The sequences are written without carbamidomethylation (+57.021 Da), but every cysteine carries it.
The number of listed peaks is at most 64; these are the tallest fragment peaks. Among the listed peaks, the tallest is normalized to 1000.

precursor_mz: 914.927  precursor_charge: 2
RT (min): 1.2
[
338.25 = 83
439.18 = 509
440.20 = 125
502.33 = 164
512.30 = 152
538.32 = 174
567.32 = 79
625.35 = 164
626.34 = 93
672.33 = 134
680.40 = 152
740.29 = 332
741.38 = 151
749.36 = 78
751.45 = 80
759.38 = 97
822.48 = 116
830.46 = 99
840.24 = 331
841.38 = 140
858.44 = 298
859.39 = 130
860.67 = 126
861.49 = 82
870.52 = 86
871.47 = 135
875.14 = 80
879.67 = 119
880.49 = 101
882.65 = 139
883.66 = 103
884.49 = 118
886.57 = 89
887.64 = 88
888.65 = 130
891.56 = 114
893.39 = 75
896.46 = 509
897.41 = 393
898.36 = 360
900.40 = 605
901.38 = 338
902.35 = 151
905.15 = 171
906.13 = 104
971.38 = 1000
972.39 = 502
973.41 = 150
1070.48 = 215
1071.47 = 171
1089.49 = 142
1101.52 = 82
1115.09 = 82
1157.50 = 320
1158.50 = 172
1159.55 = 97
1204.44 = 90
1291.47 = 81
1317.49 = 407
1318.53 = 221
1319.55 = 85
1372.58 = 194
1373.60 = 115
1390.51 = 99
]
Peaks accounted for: y(2) = 338.25, y(3) = 439.18, y(4) = 538.32, y(5) = 625.35, y(6) = 740.29, y(7) = 900.40, y(8) = 971.38, y(9) = 1070.48, y(10) = 1157.50, y(11) = 1317.49, y(15)(2+) = 879.67, b(5) = 512.30, b(6) = 672.33, b(7) = 759.38, b(8) = 858.44, b(10) = 1089.49, b(11) = 1204.44, b(12) = 1291.47, b(13) = 1390.51, b(13)-H2O = 1372.58, y(3)+i = 440.20, b(8)+i = 859.39, y(7)+i = 901.38, y(8)+i = 972.39, y(10)+i = 1158.50, y(11)+i = 1318.53, b(13)-H2O+i = 1373.60
Interpretation: AVDLLCSVACDSVTYR
Probability correct: 0.99
Runners-up: nothing close
Modifications: only the fixed ones | Elemental formula: C76H125N21O27S2 | Calculated mass: 1827.8495 Da | Intensity explained: 56% | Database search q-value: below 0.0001

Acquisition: Cells pelleted and boiled in SDS buffer; SDS-PAGE with six gel slices per lane; TCEP reduction, iodoacetamide alkylation, trypsin digestion; label-free HPLC-ESI-MS/MS on an LTQ Orbitrap Velos Pro. Proteins were subjected to digestion with trypsin. The measurements were made on LTQ Orbitrap Velos. Expect fragment mass errors of up to 0.5 m/z.